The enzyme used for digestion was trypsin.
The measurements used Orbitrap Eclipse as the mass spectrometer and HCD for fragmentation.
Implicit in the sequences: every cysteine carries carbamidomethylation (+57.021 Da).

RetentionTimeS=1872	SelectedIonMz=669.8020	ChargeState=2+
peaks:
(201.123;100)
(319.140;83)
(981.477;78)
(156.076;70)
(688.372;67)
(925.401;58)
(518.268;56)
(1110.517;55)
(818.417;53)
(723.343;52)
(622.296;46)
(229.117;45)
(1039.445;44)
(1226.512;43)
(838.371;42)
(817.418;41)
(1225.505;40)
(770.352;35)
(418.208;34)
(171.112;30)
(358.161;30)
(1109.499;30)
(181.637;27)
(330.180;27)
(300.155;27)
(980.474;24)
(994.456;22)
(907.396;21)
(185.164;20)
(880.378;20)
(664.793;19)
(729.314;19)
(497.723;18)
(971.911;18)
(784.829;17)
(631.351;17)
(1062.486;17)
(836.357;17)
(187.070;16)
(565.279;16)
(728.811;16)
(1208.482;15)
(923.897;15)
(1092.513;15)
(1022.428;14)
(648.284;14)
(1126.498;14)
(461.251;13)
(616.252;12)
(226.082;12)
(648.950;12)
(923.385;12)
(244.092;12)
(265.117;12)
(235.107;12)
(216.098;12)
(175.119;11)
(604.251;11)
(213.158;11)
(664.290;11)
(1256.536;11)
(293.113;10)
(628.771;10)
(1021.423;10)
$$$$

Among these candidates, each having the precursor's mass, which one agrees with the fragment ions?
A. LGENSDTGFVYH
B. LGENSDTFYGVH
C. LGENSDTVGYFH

A: LGENSDTGFVYH.

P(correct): 99%
Peak identities: 156.08 y1, 319.14 y2, 418.21 y3, 565.28 y4, 622.30 y5, 723.34 y6, 838.37 y7, 925.40 y8, 1039.45 y9, 1225.51 y11, 171.11 b2, 300.16 b3, 616.25 b6, 907.40 y8-H2O, 1021.42 y9-H2O, 1022.43 y9-NH3, 1208.48 y11-NH3, 604.25 y11-H2O^2, 1226.51 y11 isotope